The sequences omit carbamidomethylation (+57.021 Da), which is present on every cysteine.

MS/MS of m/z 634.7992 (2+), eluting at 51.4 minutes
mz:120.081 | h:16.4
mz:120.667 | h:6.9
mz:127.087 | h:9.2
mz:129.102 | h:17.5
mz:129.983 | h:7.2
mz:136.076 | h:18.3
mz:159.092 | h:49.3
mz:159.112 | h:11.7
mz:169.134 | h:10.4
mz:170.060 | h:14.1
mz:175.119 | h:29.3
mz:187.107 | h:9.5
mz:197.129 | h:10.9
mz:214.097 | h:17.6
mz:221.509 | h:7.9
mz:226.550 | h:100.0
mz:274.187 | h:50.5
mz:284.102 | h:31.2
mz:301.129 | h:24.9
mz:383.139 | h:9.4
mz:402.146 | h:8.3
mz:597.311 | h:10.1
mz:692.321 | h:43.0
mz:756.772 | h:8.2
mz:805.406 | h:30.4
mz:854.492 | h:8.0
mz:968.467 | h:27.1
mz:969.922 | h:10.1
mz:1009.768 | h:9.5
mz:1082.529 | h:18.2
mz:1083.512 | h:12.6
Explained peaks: 175.119: y1, 274.187: y2, 692.321: y6, 805.406: y7, 968.467: y8, 301.129: b2, 284.102: b2-NH3, 136.076: immonium Y, 159.092: immonium W
Proposed sequence: WNYISTDDVR
Posterior probability: 0.99
Mods: none
Formula: C56H81N15O19
Calculated monoisotopic mass: 1267.5833 Da
Precursor error: +0.4 ppm
Protein match: Glucosidase II subunit alpha (FOMPIDRAFT_158335, S8ECS5)
Residues: 382-391

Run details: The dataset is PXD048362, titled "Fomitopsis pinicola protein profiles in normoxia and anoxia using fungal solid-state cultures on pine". Biological source: Fomitopsis pinicola. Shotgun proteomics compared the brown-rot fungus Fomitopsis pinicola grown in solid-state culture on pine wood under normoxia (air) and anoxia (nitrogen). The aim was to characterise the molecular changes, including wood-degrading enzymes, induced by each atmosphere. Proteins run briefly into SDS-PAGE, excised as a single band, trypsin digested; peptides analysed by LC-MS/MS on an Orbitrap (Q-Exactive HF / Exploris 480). The peptides come from proteins digested with trypsin. Recorded on Orbitrap Exploris 480.